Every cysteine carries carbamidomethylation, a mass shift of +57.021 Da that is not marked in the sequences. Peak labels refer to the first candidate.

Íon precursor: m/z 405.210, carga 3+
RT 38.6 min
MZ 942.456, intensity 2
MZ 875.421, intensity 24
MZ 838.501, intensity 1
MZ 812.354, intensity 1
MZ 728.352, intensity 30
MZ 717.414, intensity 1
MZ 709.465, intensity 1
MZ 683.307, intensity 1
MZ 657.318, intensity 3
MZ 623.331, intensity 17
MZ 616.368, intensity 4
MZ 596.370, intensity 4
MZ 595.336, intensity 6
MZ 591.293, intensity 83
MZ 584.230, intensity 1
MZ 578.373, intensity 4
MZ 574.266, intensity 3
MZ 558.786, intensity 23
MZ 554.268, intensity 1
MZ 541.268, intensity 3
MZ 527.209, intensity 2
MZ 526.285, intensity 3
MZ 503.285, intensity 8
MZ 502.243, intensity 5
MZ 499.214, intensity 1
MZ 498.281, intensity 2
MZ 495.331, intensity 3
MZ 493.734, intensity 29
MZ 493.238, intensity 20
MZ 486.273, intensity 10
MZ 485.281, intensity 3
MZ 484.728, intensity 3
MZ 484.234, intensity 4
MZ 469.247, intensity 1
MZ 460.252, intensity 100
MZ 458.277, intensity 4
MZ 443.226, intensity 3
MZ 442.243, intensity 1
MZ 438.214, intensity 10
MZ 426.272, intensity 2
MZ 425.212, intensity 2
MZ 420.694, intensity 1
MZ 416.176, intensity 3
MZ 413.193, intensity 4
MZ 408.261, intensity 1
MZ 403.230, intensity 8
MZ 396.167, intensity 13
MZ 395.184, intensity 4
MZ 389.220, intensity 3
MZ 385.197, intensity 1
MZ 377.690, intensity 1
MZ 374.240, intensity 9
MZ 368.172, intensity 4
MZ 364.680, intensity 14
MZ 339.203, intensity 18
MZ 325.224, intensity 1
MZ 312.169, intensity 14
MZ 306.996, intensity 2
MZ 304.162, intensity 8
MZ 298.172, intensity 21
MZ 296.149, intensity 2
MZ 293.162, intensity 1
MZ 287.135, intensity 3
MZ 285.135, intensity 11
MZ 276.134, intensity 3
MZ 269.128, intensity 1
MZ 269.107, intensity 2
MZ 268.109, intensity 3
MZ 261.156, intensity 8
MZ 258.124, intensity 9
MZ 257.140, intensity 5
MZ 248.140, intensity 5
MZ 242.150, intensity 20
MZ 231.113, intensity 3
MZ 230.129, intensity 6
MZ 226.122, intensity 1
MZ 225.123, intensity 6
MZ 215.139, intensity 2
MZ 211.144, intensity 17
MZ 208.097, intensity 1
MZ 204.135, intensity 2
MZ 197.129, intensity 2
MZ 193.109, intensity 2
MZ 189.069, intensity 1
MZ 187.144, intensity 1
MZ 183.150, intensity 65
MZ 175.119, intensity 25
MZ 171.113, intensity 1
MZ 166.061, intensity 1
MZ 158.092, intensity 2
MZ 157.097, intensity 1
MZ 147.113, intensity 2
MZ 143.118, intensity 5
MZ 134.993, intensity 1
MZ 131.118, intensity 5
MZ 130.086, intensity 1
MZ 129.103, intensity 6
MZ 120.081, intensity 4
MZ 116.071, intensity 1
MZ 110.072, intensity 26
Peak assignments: 175.119 -> y1 +R | 304.162 -> y2 +E | 403.230 -> y3 +V | 460.252 -> y4 +G | 591.293 -> y5 +M | 296.149 -> y5++ | 728.352 -> y6 +H | 364.680 -> y6++ | 875.421 -> y7 +F | 438.214 -> y7++ | 502.243 -> y8++ +Q | 558.786 -> y9++ +L | 211.144 -> b2 +PL | 339.203 -> b3 +Q | 486.273 -> b4 +F | 623.331 -> b5 +H | 312.169 -> b5++ | 377.690 -> b6++ +M | 158.092 -> y1-NH3 | 287.135 -> y2-NH3 | 442.243 -> y4-H2O | 443.226 -> y4-NH3 | 574.266 -> y5-NH3 | 493.238 -> y8-H2O++ | 493.734 -> y8-NH3++ | 469.247 -> b4-NH3 | 183.150 -> a2 | 458.277 -> a4 | 595.336 -> a5 | 129.103 -> int GV-CO | 157.097 -> int GV | 189.069 -> int MG | 242.150 -> int LQ | 248.140 -> int QF-CO | 257.140 -> int FH-CO | 269.107 -> int HM | 276.134 -> int QF | 285.135 -> int FH | 389.220 -> int LQF | 413.193 -> int QFH | 416.176 -> int FHM | 110.072 -> imm(H) | 120.081 -> imm(F)
Best match: PLQFHMGVER, 99%
Modifications: none | Formula: C54H84N16O14S | Intensity explained: 77% | Cleavages seen: 9 of 9 | Protein's organism: Homo sapiens | Residues whose order the peaks leave open: none

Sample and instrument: The analysed material came from Homo sapiens. MS/MS fragmentation: HCD.